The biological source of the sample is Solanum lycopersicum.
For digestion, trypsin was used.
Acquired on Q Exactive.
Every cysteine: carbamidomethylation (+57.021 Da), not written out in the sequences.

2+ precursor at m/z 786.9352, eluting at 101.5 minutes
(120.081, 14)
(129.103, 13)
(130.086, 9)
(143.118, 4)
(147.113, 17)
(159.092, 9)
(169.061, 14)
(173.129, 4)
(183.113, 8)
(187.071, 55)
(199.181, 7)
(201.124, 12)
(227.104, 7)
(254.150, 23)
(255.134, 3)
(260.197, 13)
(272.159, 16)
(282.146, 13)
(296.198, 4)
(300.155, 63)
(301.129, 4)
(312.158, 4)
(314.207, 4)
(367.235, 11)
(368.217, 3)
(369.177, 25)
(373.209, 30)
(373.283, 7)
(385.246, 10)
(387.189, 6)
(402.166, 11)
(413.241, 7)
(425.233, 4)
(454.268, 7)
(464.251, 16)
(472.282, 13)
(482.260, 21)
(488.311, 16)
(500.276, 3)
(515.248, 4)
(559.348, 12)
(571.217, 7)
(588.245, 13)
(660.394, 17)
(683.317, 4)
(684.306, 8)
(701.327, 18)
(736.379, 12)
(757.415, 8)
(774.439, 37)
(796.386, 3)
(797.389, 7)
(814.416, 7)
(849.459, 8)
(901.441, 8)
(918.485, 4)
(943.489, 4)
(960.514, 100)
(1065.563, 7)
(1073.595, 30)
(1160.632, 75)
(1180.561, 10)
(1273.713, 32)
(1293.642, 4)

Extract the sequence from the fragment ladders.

For precursor m/z 786.9352 and charge 2+: neutral mass 1571.856 Da.

y ions: C-terminus first, starting mass water plus a proton (19.018):
y1 147.113: +128.095 = K
y2 260.197: +113.084 = L/I
y3 373.283: +113.086 = L/I
y4 488.311: +115.028 = D
y5 559.348: +71.037 = A
y6 660.394: +101.046 = T
y7 774.439: +114.045 = N
y8 960.514: +186.075 = W
y9 1073.595: +113.081 = L/I
y10 1160.632: +87.037 = S
y11 1273.713: +113.081 = L/I
Beyond the last y ion, up to the whole peptide (MH+): 299.15 = maybe L/I + W; order not shown

b ions in order from the N-terminus, measured from a proton (1.007):
b? 187.071: +186.064 = maybe W, or A + D, or E + G; order not shown
b? 300.155: +113.084 = L/I
b? 413.241: +113.086 = L/I
b? 500.276: +87.035 = S

Together the steps give [gap 186.064]LLSLWNTADLLK, with each open stretch written as its mass. L = Leu or Ile.

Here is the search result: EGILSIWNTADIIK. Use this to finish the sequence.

The gap of 186.064 is EG, calculated 186.064.
Peptide mass: 1571.856 Da (calculated).

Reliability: 99%
Fragment annotation:
129.103 y1-H2O
130.086 y1-NH3
147.113 y1
159.092 Imm-W
169.061 b2-H2O
173.129 int(LS-CO)
183.113 int(LS-H2O)
187.071 b2
201.124 int(LS)
260.197 y2
272.159 a3
282.146 b3-H2O
296.198 int(ILS-H2O)
300.155 b3
301.129 int(WN)
314.207 int(ILS)
373.283 y3
385.246 a4
402.166 int(NTAD)
413.241 b4
482.260 b5-H2O
488.311 y4
500.276 b5
559.348 y5
660.394 y6
757.415 y7-NH3
774.439 y7
943.489 y8-NH3
960.514 y8
1073.595 y9
1160.632 y10
1273.713 y11